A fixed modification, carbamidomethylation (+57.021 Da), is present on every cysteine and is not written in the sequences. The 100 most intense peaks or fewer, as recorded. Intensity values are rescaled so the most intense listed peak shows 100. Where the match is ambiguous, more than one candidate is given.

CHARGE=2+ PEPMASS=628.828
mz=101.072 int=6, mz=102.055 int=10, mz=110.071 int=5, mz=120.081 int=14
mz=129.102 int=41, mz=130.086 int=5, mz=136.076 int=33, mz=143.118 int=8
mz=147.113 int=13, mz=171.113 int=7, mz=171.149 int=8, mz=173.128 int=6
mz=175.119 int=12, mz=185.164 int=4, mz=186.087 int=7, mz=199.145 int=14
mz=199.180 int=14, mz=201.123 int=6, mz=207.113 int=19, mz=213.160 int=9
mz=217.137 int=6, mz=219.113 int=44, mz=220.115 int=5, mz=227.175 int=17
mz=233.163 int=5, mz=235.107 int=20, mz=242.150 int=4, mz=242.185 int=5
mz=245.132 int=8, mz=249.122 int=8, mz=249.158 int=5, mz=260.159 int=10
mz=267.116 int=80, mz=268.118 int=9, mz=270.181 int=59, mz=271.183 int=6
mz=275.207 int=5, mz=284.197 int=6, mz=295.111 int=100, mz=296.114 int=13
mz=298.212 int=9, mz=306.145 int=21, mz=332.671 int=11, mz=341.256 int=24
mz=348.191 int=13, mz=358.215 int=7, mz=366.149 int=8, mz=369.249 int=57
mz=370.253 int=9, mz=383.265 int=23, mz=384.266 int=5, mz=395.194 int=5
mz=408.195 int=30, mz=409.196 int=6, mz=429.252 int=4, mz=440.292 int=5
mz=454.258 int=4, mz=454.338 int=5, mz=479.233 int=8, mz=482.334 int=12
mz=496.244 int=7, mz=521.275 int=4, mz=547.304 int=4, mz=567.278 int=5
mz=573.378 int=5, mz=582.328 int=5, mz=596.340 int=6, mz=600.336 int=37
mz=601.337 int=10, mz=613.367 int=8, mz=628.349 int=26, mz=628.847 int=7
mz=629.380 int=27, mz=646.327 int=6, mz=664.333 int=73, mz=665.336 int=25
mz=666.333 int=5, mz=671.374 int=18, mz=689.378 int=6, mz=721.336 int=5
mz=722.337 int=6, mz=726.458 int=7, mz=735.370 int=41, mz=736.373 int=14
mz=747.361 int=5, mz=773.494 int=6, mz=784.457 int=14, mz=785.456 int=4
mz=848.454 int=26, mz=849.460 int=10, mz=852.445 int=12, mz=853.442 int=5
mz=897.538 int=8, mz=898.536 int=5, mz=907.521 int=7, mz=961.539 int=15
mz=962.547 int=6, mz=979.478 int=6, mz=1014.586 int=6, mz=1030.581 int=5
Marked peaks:
m/z 129.102: y1-H2O+
m/z 130.086: y1-NH3+
m/z 136.076: imm. Y
m/z 147.113: y1+
m/z 267.116: a2+
m/z 268.118: a2+ iso1
m/z 295.111: b2+
m/z 296.114: b2+ iso1
m/z 298.212: internal ILA
m/z 332.671: y6++
m/z 358.215: internal MIL
m/z 395.194: y3+
m/z 408.195: b3+
m/z 409.196: b3+ iso1
m/z 429.252: internal MILA
m/z 496.244: y4+
m/z 521.275: b4+
m/z 567.278: y5+
m/z 600.336: y6-CH4SO+
m/z 601.337: y6-CH4SO+ iso1
m/z 646.327: y6-H2O+
m/z 664.333: y6+
m/z 665.336: y6+ iso1
m/z 671.374: y7-CH4SO+
m/z 735.370: y7+
m/z 736.373: y7+ iso1
m/z 784.457: y8-CH4SO+
m/z 785.456: y8-CH4SO+ iso1
m/z 848.454: y8+
m/z 849.460: y8+ iso1
m/z 897.538: y9-CH4SO+
m/z 898.536: y9-CH4SO+ iso1
m/z 961.539: y9+
m/z 962.547: y9+ iso1
ID: YMILAPATM[Oxidation]TK isolated at M+1 (prob. 90%) or SFAVYAATAVEK (prob. 5%)
The evidence is split between these peptides.
Modified residues: oxidation on M9; Formula: C56H94N12O16S2; Theoretical neutral mass: 1254.6352 Da; Matched intensity: 49%; Cleavages seen: 8 of 10; Order not shown by the fragments: Y1-M2, M9-T10

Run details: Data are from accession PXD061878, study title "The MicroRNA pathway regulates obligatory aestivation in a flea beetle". Species: Psylliodes chrysocephalus. Protease: trypsin. Fragmentation: HCD; instrument: Q Exactive.